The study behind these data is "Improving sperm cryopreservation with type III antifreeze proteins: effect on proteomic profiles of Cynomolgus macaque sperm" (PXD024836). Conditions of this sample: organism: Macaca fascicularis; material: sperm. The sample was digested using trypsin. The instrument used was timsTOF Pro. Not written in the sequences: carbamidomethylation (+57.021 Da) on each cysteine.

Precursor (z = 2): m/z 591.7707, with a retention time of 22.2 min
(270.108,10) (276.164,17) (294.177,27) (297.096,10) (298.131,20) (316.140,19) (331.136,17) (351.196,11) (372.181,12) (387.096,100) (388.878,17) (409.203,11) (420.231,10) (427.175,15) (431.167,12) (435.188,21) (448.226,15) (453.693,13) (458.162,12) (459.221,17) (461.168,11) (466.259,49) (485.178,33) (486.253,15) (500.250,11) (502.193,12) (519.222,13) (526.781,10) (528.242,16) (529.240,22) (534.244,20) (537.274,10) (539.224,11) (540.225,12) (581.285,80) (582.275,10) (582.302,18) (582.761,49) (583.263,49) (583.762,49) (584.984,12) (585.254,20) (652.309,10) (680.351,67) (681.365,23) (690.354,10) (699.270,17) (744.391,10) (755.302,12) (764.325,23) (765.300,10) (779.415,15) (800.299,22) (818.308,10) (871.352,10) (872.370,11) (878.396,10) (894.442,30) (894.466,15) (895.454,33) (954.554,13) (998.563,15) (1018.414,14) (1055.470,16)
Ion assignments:
y2 +FK: 294.177
y4 +TA: 466.259
y5 +D: 581.285
y6 +V: 680.351
y7 +V: 779.415
y8 +D: 894.442
y9-NH3++: 519.222
b4-H2O: 485.178
b6-H2O: 699.270
b8-H2O: 871.352
b9-H2O: 1018.414
precursor-H2O++: 582.761
precursor-H2O++ iso1: 583.263
precursor-H2O++ iso2: 583.762
Best candidate: QCDVVDTAFK (99%)
Molecular formula: C50H79N13O18S; Calculated monoisotopic mass: 1181.5387 Da; Error: -10.0 ppm; Backbone bonds with an ion: 6 of 9; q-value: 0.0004; Residues the ladder does not order: Q1-C2, T7-A8, F9-K10